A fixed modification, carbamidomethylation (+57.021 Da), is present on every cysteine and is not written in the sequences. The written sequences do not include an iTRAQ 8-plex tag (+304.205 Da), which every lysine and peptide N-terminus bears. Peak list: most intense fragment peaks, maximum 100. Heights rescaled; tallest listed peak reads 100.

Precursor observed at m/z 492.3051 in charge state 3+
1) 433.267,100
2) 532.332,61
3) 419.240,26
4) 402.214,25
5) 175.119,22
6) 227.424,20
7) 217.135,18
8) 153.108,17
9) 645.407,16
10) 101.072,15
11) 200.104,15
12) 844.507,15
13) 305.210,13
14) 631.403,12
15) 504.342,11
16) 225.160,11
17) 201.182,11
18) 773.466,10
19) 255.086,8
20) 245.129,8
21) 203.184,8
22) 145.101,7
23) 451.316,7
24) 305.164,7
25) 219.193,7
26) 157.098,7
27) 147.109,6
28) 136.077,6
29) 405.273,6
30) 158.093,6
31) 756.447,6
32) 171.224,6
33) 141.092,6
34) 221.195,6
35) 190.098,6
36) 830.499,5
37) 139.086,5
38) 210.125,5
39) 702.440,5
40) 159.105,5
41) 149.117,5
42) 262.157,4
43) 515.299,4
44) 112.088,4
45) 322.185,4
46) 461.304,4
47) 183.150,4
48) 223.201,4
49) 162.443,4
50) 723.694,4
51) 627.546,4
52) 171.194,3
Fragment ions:
ion	m/z
b1	433.267
b2	532.332
y3	419.240
y3-NH3	402.214
y1	175.119
y5	645.407
imm. Q	101.072
internal AQ	200.104
y7	844.507
tag ion	305.210
b3	631.403
a2	504.342
y6	773.466
internal PF	245.129
y2-NH3	305.164
a1	405.273
y1-NH3	158.093
y6-NH3	756.447
b5	830.499
y3^2	210.125
b4	702.440
y4-NH3	515.299
imm. R-NH3	112.088
y2	322.185
ID: QVVAQILPFR
Confidence: 99%
Alternative assignments: none in contention
PTMs: only the fixed ones; Formula: C62[13C]7H115N18[15N]O16; Monoisotopic mass: 1473.8974 Da; Explained intensity: 67%; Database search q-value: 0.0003; Neutral mass: 1473.893 Da; Residues whose order the peaks leave open: none

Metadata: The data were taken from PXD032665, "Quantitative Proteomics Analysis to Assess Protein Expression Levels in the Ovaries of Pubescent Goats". Source organism: Capra hircus. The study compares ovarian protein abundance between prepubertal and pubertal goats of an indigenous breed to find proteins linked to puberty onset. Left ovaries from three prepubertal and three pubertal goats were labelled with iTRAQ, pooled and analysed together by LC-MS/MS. Recorded for this sample: strain: Anhui white goat; material: ovary; itraq mix: prepubertal and pubertal ovaries. Peptides were produced with trypsin as the protease. Instrument: Q Exactive HF.